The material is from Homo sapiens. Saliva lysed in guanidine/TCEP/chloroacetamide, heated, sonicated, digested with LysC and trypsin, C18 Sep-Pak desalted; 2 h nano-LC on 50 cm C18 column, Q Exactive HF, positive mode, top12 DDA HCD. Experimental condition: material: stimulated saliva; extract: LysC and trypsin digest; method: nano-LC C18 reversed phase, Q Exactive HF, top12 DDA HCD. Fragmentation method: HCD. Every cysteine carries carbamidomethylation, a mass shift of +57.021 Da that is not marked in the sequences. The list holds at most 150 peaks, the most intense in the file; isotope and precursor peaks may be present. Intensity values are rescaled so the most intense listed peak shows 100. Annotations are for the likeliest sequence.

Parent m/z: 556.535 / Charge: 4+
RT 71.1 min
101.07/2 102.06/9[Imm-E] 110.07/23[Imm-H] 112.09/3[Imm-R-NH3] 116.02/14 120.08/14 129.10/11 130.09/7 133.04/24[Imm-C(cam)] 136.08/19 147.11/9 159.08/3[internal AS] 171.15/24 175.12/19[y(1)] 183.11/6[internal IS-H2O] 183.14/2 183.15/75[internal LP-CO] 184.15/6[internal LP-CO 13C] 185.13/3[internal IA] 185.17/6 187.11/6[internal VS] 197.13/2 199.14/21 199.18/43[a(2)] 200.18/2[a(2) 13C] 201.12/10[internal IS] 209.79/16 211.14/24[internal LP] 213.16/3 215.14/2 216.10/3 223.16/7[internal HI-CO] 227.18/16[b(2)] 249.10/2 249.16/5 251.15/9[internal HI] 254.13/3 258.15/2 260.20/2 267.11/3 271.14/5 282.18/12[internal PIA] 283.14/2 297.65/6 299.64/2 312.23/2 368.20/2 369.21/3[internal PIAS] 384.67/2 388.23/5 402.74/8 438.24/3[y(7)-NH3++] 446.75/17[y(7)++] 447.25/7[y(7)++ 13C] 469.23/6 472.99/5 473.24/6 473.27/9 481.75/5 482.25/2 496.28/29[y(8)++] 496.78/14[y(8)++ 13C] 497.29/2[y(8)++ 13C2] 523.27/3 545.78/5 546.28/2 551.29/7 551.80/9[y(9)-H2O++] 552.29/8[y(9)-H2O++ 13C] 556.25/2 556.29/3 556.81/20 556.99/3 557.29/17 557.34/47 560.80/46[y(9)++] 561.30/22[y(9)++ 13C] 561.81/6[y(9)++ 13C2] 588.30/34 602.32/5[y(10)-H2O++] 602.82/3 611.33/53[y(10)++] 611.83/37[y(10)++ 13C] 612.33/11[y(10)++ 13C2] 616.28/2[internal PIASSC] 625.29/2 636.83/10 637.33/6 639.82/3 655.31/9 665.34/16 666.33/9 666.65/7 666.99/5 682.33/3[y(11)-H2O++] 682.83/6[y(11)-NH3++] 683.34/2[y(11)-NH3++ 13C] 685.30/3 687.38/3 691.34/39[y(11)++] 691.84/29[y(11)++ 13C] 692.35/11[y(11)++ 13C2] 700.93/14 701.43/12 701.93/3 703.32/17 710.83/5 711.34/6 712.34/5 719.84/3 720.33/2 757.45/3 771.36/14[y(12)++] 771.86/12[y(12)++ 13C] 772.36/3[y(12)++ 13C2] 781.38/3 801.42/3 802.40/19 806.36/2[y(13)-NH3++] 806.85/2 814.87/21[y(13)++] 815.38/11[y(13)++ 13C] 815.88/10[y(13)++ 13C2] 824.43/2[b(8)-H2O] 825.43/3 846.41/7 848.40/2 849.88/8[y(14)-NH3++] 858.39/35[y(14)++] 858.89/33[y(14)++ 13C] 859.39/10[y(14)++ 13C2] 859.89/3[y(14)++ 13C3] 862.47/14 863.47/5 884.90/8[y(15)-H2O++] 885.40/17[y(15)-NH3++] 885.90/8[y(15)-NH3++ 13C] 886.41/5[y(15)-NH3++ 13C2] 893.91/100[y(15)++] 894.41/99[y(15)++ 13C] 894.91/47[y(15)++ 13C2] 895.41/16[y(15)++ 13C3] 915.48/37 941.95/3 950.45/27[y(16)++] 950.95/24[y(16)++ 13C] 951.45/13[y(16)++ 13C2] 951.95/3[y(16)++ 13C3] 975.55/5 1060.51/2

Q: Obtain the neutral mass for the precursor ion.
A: 2222.111 Da, found by subtracting 1.00728 from the m/z and multiplying the difference by 4.

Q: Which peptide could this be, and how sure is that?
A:
* ILPIASSCCTEVSHHISRR (prob. 99%)

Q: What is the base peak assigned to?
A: The signal at m/z 893.91 corresponds to y(15)++, namely the last 15 residues (ASSCCTEVSHHISRR), charge 2+.

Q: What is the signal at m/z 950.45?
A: It is y(16)++ at m/z 950.45: the last 16 residues (IASSCCTEVSHHISRR), charge 2+.

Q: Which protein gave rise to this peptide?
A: C-C motif chemokine 28 (CCL28, Q9NRJ3), residues 23 to 41.

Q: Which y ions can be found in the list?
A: y1, y7, y8, y9, y10, y11, y12, y13, y14, y15 and y16.